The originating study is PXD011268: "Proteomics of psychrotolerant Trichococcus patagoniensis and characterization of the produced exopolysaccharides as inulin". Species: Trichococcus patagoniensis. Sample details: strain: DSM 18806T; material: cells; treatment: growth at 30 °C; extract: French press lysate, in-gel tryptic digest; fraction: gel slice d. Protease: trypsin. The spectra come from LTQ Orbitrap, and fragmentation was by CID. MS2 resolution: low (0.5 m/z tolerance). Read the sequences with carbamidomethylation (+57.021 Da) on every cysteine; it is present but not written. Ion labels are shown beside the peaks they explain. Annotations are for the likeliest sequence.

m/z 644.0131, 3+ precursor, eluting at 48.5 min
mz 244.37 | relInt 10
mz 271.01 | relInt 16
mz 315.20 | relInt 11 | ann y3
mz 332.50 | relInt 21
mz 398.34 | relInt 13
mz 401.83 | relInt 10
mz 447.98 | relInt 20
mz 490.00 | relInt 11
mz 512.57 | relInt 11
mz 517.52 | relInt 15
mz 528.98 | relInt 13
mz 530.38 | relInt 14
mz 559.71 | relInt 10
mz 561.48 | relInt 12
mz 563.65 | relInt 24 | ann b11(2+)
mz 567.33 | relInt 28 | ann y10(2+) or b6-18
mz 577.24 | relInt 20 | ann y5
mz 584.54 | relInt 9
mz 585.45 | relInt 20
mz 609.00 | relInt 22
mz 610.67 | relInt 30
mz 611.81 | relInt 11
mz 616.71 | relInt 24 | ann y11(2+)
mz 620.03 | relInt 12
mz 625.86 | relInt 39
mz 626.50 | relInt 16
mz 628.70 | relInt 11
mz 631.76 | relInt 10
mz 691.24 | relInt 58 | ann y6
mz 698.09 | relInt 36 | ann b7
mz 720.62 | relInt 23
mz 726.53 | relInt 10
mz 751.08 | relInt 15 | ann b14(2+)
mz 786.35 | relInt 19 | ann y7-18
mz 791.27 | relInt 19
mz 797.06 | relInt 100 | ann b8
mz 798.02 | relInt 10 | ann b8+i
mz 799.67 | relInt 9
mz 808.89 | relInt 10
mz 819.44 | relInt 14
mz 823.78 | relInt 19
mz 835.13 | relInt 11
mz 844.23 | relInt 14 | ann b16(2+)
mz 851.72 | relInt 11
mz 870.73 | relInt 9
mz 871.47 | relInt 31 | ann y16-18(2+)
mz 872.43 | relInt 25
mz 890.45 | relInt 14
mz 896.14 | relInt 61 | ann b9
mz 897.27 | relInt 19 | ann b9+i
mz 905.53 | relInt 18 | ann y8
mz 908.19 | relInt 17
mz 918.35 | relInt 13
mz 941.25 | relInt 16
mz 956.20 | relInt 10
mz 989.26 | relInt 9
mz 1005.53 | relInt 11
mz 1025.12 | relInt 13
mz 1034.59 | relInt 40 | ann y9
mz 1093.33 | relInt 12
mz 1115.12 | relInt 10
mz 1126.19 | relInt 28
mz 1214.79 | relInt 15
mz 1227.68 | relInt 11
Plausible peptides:
- VAEGDLIVVETLNFDAPK 99%
Monoisotopic mass: 1929.0095 Da | Mass error: +4.1 ppm | Matched intensity: 43% | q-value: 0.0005 | Organism: Trichococcus patagoniensis | Residues whose order the peaks leave open: V1-I7, P17-K18